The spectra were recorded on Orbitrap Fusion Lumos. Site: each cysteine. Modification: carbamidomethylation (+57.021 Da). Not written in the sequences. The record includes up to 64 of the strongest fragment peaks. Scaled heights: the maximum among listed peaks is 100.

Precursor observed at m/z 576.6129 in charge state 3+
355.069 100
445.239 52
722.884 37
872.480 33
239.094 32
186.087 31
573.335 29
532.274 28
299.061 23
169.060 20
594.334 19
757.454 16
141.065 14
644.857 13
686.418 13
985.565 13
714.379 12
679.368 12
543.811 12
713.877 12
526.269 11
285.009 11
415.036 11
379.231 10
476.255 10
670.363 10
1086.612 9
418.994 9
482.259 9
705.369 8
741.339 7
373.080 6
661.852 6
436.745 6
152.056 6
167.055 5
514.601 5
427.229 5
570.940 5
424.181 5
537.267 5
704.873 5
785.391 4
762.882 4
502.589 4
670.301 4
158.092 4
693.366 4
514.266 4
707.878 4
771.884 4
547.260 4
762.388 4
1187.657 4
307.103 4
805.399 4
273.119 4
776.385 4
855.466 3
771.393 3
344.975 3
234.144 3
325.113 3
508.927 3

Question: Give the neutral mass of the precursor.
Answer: M = (m/z − 1.00728) × 3 = 1726.817 Da.

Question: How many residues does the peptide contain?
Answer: 16 residues in total.

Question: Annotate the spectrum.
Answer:
| m/z | ion |
|---|---|
| 234.144 | y2 +SK |
| 445.239 | y4 +PN |
| 573.335 | y5 +K |
| 686.418 | y6 +I |
| 757.454 | y7 +A |
| 379.231 | y7++ |
| 872.480 | y8 +D |
| 436.745 | y8++ |
| 985.565 | y9 +L |
| 1086.612 | y10 +T |
| 543.811 | y10++ |
| 1187.657 | y11 +T |
| 594.334 | y11++ |
| 644.857 | y12++ +T |
| 186.087 | b2 +AN |
| 273.119 | b3 +S |
| 427.229 | y4-H2O |
| 679.368 | y13-H3PO4++ |
| 722.884 | y14-H3PO4++ |
| 169.060 | b2-NH3 |
| 158.092 | a2 |
| 570.940 | precursor-NH3+++ |

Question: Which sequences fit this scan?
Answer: ANSS[+79.9663]TTTLDAIKPNSK (good)

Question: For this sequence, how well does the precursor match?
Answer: Calculation gives m/z 576.6119, hence an error of +1.7 ppm.

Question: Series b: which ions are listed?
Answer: b2 and b3.

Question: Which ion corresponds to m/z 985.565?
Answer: The signal at m/z 985.565 corresponds to y9, namely the last 9 residues (LDAIKPNSK), charge 1+.